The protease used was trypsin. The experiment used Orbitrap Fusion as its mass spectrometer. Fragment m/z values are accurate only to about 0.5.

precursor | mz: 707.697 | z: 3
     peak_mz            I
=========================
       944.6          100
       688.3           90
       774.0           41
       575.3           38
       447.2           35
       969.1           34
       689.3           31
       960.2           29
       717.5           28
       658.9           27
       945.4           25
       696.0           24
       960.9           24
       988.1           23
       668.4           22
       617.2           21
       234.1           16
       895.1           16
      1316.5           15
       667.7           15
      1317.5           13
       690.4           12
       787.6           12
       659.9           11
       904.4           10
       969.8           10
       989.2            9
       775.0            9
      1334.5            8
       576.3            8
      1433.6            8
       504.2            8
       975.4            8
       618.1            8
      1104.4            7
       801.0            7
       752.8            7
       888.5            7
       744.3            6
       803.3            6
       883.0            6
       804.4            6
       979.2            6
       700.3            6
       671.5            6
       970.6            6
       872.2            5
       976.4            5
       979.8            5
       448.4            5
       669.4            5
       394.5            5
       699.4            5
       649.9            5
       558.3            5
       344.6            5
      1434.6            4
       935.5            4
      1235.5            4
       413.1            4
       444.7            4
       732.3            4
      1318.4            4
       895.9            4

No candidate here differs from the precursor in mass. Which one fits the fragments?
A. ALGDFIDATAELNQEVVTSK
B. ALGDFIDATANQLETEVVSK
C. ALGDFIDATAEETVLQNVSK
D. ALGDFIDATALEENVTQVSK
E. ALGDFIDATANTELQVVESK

Final answer: C, ALGDFIDATAEETVLQNVSK. Matching b and y ions: 13 for A, 12 for B, 23 for C, 13 for D and 13 for E.

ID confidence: very strong, 99%
Interpreted peaks:
- 234.1: y(2)
- 447.2: y(4)
- 575.3: y(5)
- 688.3: y(6)
- 344.6: y(6)++
- 787.6: y(7)
- 888.5: y(8)
- 444.7: y(8)++
- 752.8: y(14)++
- 883.0: y(16)++
- 969.1: y(18)++
- 504.2: b(5)
- 732.3: b(7)
- 803.3: b(8)
- 904.4: b(9)
- 975.4: b(10)
- 1104.4: b(11)
- 1334.5: b(13)
- 667.7: b(13)++
- 1433.6: b(14)
- 717.5: b(14)++
- 774.0: b(15)++
- 895.1: b(17)++
- 944.6: b(18)++
- 988.1: b(19)++
- 558.3: y(5)-NH3
- 1316.5: b(13)-H2O
- 658.9: b(13)-H2O++
- 935.5: b(18)-H2O++
- 617.2: b(6) or b(12)++
- 448.4: y(4) 13C
- 576.3: y(5) 13C
- 689.3: y(6) 13C
- 976.4: b(10) 13C
- 1317.5: b(13)-H2O 13C
- 1434.6: b(14) 13C